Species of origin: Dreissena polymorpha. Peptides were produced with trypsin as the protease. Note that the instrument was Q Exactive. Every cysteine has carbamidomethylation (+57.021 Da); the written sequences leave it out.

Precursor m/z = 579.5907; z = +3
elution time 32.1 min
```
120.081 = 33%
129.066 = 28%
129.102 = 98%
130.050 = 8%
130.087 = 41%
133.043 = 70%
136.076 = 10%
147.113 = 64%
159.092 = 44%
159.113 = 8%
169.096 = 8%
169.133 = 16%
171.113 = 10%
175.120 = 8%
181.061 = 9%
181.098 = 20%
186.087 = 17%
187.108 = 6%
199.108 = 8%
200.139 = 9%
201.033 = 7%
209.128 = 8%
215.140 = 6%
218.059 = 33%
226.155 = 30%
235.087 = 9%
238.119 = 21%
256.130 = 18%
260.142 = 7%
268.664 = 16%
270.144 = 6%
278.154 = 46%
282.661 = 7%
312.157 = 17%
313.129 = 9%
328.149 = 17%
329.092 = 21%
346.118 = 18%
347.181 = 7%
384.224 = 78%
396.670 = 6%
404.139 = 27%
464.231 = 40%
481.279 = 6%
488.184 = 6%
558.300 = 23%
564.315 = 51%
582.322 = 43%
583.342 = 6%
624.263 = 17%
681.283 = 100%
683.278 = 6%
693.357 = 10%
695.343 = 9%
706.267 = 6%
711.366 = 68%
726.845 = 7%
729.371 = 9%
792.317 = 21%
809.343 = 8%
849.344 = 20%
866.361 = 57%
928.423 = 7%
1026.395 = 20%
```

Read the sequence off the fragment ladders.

The precursor has m/z 579.5907 and charge 3+, which gives a neutral mass of 1735.750 Da.

y ladder as read from the C-terminus, with water plus a proton (19.018) as the base:
y1 147.113: +128.095 = K
y2 278.154: +131.041 = M
y3 464.231: +186.077 = W
y4 624.263: +160.032 = C(+57.02)
y5 681.283: +57.020 = G
y6 809.343: +128.060 = Q
y7 866.361: +57.018 = G
y8 1026.395: +160.034 = C(+57.02)
The last y ion falls 710.36 short of MH+, which corresponds to an unresolved gap

b ions: N-terminus first, starting mass one proton (1.007):
b2 226.155: +225.148 = a gap that may be K + P (this step gives no order)
b4 384.224: +158.069 = a gap that may be A + S, or G + T (this step gives no order)
b5 481.279: +97.055 = P
b6 582.322: +101.043 = T
b7 711.366: +129.044 = E
b9 928.423: +217.057 = a gap that may be C(+57.02) + G (this step gives no order)

That gives [gap 225.148][gap 158.069]PTECGQGCWMK; these steps do not settle the rest.

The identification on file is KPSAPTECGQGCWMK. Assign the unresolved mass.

- KP: calculated 225.148, observed 225.148
- SA: calculated 158.069, observed 158.069
Total: 1735.748 Da calculated, 1735.750 Da from the precursor.

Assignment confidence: 99%
Peaks accounted for: 129.102: y1-18; 130.087: y1-17; 133.043: imm(C(cam)); 147.113: y1; 159.092: imm(W); 169.096: internal AP; 171.113: internal PT-28; 181.098: internal PT-18; 186.087: internal GQ; 199.108: internal PT; 209.128: b2-17; 218.059: internal CG; 226.155: b2; 238.119: internal PSA-18; 256.130: internal PSA; 260.142: y2-18; 270.144: internal APT; 278.154: y2; 282.661: b6-18^2; 328.149: internal PTE; 346.118: internal CGQ; 347.181: b7-18^2; 384.224: b4; 404.139: internal GCW; 464.231: y3; 481.279: b5; 488.184: internal PTEC; 564.315: b6-18; 582.322: b6; 624.263: y4; 681.283: y5; 693.357: b7-18; 711.366: b7; 792.317: y6-17; 809.343: y6; 849.344: y7-17; 866.361: y7; 928.423: b9; 1026.395: y8